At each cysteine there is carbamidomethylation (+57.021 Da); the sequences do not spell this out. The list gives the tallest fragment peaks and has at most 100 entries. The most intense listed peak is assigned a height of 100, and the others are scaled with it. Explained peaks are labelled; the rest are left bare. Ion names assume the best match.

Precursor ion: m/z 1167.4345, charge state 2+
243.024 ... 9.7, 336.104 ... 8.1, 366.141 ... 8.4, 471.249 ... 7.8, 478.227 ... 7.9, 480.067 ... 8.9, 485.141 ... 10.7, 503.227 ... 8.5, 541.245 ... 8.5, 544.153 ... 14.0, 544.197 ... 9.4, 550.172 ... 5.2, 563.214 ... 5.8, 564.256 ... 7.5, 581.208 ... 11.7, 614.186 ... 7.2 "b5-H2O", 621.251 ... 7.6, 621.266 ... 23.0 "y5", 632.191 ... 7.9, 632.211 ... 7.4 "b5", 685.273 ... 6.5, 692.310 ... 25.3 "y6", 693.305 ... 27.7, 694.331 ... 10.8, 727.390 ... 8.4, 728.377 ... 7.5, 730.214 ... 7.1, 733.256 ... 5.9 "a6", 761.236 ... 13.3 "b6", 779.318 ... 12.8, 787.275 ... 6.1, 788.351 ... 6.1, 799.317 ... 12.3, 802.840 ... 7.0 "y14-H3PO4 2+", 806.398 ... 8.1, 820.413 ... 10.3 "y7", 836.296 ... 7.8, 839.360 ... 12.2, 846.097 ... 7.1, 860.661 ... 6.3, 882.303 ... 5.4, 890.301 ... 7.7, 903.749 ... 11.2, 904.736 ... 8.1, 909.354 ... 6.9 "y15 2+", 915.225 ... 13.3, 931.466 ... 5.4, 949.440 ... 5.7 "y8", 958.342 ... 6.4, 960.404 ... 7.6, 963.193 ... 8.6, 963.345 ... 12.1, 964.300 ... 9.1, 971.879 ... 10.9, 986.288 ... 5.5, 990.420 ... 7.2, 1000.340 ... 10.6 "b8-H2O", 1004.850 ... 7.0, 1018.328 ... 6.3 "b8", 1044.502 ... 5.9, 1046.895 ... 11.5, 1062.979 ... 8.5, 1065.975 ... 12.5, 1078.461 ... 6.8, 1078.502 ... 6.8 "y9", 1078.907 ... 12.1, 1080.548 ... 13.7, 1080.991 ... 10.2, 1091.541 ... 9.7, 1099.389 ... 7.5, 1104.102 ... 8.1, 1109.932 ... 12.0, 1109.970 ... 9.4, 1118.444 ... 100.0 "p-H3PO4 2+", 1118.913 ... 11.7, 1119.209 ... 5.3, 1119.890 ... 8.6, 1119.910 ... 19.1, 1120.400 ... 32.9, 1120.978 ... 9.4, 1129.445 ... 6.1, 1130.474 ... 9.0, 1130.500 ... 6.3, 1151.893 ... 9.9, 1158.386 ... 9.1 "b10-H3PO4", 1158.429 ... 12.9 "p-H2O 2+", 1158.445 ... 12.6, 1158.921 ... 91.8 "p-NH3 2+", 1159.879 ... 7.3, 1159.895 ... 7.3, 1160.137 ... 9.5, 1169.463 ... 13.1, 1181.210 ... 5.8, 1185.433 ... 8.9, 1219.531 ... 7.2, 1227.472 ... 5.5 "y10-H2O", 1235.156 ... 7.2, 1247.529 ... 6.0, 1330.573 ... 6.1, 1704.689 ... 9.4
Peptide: EEEEDEQEAS[Phospho]EEKASEEEK
Match confidence: high
Modifications: phosphorylation on S10; Chemical formula: C88H137N22O50P; Calculated monoisotopic mass: 2332.8592 Da; Precursor error: -2.0 ppm; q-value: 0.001; Source protein: Protein Z-dependent protease inhibitor (SERPINA10, Q9UK55); Protein's organism: Homo sapiens; Precursor neutral mass: 2332.854 Da

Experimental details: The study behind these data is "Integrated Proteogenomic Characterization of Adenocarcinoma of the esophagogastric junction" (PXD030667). Origin (species): Homo sapiens. Digest: trypsin. Spectra from autoflex.